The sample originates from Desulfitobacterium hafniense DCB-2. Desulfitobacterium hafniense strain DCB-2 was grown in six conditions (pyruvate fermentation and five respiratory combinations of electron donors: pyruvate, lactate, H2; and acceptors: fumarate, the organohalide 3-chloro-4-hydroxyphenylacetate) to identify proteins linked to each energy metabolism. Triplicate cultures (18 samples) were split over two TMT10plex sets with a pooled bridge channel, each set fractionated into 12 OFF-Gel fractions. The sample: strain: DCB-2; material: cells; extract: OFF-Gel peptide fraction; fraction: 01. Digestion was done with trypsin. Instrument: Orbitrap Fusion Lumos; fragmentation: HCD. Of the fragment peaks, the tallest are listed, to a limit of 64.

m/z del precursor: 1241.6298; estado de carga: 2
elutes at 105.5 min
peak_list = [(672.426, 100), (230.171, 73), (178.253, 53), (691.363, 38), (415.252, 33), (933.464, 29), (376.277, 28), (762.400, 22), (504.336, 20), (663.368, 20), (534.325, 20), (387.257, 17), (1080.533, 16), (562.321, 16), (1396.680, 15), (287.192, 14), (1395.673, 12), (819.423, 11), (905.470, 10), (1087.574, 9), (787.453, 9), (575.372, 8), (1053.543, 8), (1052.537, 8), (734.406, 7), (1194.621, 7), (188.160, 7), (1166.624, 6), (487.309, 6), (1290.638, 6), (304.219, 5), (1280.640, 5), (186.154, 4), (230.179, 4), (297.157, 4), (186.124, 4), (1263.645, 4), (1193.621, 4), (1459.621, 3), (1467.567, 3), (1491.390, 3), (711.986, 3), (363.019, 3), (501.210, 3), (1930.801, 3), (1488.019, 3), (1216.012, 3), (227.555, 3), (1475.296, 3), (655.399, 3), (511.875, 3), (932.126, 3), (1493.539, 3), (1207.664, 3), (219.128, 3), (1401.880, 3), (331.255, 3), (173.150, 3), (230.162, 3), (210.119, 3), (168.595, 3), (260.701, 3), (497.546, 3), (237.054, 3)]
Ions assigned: {"y1": 376.277, "y2": 504.336, "y3": 575.372, "y4": 672.426, "y5": 787.453, "y7": 1087.574, "b1": 287.192, "b2": 415.252, "b3": 562.321, "b4": 691.363, "b5": 762.400, "b6": 819.423, "b7": 933.464, "b8": 1080.533, "b9": 1193.621, "b10": 1280.640, "b11": 1395.673, "y2-NH3": 487.309, "y4-NH3": 655.399, "a2": 387.257, "a3": 534.325, "a4": 663.368, "a5": 734.406, "a7": 905.470, "a8": 1052.537, "PAQ internal": 297.157, "tag ion": 230.171, "a8 iso1": 1053.543, "b11 iso1": 1396.680}
Possible sequences:
- [TMT6plex]-GQFEAGNFLSDWNDPAQK[TMT6plex] | 99%
PTMs: a TMT 6/10/11-plex tag on the N-terminus and a TMT 6/10/11-plex tag on K18 | Chemical formula: C106[13C]8H166N26[15N]2O34 | Monoisotopic mass: 2481.2330 Da | Precursor mass error: +4.8 ppm | Explained intensity: 76% | Backbone bonds with an ion: 16 of 17 | Source protein: Hydrogenase (NiFe) small subunit HydA (Dhaf_2743, B8FWF7) | Taxon: Desulfitobacterium hafniense | Order not fixed by the main ion series: W12-N13